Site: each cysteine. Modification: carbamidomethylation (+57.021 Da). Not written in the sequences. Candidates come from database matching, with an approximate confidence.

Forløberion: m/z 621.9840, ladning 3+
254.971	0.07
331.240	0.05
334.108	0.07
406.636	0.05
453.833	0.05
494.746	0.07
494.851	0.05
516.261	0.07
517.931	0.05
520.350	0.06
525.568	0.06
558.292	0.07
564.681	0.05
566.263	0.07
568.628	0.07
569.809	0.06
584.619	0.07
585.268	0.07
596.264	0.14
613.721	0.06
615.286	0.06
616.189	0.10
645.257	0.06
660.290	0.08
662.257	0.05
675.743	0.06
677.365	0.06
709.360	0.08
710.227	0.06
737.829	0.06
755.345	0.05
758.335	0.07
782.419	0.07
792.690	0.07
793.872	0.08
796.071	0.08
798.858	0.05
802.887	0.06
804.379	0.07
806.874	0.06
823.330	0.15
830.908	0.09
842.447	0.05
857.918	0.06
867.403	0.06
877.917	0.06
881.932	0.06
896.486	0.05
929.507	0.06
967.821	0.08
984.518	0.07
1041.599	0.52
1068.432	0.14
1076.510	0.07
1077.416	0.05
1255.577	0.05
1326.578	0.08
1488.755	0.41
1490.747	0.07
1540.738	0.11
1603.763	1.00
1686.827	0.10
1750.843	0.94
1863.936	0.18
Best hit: IFDAM[Oxidation]NDPRNLETAIK
Estimated confidence: highly likely, 90%
Calculated monoisotopic mass: 1862.9196 Da | Error: +5.6 ppm | Share of listed intensity explained: 55% | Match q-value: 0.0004 | Order not fixed by the main ion series: M5-D7, P8-T13, I15-K16
Peak assignments: 1603.763 = y14, 1750.843 = y15, 1041.599 = y9, 1488.755 = y13, 1863.936 = p, 823.330 = b7, 1540.738 = b14-CH4SO, 709.360 = y12 2+, 793.872 = b14-H2O 2+, 334.108 = internal-DAM[Oxidation], 758.335 = b13-H2O 2+, 867.403 = y15-NH3 2+, 569.809 = y10-H2O 2+, 677.365 = y12-CH4SO 2+, 802.887 = b14 2+, 331.240 = y3

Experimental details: Enzymatic digestion was performed using trypsin. Spectra were acquired on timsTOF Pro.